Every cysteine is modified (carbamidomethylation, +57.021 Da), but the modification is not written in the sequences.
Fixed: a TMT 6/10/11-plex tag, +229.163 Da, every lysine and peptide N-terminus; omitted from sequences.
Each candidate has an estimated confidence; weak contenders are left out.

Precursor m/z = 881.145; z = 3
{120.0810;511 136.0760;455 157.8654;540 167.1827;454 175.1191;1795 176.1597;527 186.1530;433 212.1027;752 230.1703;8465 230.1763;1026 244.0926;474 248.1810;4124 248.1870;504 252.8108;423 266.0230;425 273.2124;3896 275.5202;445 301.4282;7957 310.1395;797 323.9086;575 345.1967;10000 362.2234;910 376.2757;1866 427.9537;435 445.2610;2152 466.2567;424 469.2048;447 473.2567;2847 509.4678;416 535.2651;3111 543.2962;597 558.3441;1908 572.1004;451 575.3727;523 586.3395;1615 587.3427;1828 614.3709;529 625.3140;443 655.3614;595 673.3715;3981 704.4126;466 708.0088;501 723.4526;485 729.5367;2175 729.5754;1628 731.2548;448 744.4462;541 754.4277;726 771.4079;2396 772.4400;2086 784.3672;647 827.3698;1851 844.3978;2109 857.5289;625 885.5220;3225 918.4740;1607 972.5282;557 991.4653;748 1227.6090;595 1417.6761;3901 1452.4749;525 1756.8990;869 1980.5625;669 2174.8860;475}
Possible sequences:
1) DQISVLPNEQDLAREEAQK - 99%
Mods: only the fixed ones
Molecular formula: C107[13C]8H191N29[15N]2O39
Monoisotopic mass: 2640.4125 Da
Cleavages seen: 10 of 18
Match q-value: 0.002
Protein's organism: Mus musculus
Ion assignments:
m/z 230.1703: tag ion
m/z 345.1967: b1
m/z 376.2757: y1
m/z 445.2610: a2
m/z 469.2048: int. PNEQ
m/z 473.2567: b2
m/z 558.3441: a3
m/z 575.3727: y3
m/z 586.3395: b3
m/z 587.3427: y8++
m/z 655.3614: b4-H2O
m/z 673.3715: b4
m/z 704.4126: y4
m/z 744.4462: a5
m/z 754.4277: b5-H2O
m/z 772.4400: b5
m/z 857.5289: a6
m/z 885.5220: b6
m/z 972.5282: y6-NH3
m/z 1756.8990: y13
Apparently also in the isolation window: DPTVEFPPDLCSR, charge 2, m/z 881.44; its peaks: y1 175.1191, y4 535.2651, b3 543.2962, b5 771.4079, y7 844.3978, b6 918.4740, y8 991.4653, b9 1227.6090, y12 1417.6761

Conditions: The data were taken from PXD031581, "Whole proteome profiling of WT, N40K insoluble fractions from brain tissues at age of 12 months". Taxonomy: Mus musculus. The enzyme used for digestion was trypsin. Precursors were fragmented using HCD; instrument: Q Exactive HF.